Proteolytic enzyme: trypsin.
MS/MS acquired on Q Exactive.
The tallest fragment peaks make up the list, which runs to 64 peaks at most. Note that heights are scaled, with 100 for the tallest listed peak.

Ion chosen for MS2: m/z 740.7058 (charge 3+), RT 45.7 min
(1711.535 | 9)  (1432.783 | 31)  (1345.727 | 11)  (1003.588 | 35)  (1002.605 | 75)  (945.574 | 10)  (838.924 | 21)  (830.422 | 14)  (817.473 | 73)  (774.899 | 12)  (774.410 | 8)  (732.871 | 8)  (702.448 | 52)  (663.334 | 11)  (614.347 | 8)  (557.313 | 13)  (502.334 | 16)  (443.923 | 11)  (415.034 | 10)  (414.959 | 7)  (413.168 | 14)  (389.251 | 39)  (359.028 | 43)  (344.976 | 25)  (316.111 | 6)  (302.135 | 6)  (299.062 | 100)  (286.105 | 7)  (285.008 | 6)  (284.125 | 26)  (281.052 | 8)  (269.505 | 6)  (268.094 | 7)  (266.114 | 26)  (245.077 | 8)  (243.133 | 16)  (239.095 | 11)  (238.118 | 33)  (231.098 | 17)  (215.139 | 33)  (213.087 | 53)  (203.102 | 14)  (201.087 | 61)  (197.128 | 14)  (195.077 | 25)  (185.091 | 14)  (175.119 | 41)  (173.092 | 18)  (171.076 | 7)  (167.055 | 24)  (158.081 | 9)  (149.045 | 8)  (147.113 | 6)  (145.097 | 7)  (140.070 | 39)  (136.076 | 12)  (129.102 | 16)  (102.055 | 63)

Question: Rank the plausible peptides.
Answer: ETAEIEDSTNQGKDSLITLR
Confidence: 99%
Could also be: none found

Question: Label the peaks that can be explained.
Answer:
a1+	102.055
internal TA-CO	145.097
internal TA	173.092
y1+	175.119
internal IT-H2O	197.128
internal AE	201.087
a2+	203.102
b2-H2O+	213.087
internal IT	215.139
b2+	231.098
internal EI	243.133
internal ED	245.077
b3-H2O+	284.125
b3+	302.135
y3+	389.251
b4-H2O+	413.168
y4+	502.334
y10-NH3++	557.313
y11-NH3++	614.347
y6+	702.448
y14++	774.410
y7+	817.473
y15-NH3++	830.422
y15++	838.924
y8+	945.574
y9+	1002.605
y12+	1345.727
y13+	1432.783

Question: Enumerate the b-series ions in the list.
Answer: b2 and b3.

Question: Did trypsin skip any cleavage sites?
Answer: 1 missed: after K13.

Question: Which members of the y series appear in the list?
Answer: y1, y3, y4, y6, y7, y8, y9, y12, y13, y14 and y15.